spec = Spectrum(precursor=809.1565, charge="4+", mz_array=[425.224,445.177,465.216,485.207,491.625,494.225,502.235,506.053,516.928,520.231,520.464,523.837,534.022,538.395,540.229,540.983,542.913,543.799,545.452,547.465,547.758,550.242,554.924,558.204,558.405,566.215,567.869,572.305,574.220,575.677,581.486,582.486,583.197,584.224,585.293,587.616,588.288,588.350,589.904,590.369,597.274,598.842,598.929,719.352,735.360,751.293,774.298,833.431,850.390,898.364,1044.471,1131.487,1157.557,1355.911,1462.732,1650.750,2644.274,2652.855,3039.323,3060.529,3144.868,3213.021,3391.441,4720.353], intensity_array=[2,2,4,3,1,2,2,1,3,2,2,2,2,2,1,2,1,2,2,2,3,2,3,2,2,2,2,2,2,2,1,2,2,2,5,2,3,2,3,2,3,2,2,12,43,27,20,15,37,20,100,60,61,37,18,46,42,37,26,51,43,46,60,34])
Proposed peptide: KFSVKPMSEEEAVLQMELIGHDFYMFK
Assignment confidence: 90%
Modifications: none
Chemical formula: C148H225N33O42S3
Share of listed intensity explained: 30%
Backbone bonds with an ion: 9 of 26
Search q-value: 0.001
Observed mass: 3232.597 Da
Stretches of unproven order: K1-K5, P6-V13, L14-L18, M25-K27
Fragment ions: 1044.471 (y8) | 1157.557 (y9) | 735.360 (y5) | 850.390 (y6) | 1462.732 (b13) | 588.288 (y4) | 574.220 (int(PMSEE)) | 502.235 (int(LQME)) | 425.224 (y3) | 445.177 (int(PMSE)) | 494.225 (y7^2) | 590.369 (b5)

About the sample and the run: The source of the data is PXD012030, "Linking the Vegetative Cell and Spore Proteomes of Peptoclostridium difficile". Organism(s): Clostridioides difficile 630. Recorded for this sample: strain: 630; method: 15N metabolic labelling; ZIC-HILIC fractionation; nanoLC FT-ICR MS/MS. The protein sample was treated with trypsin for digestion.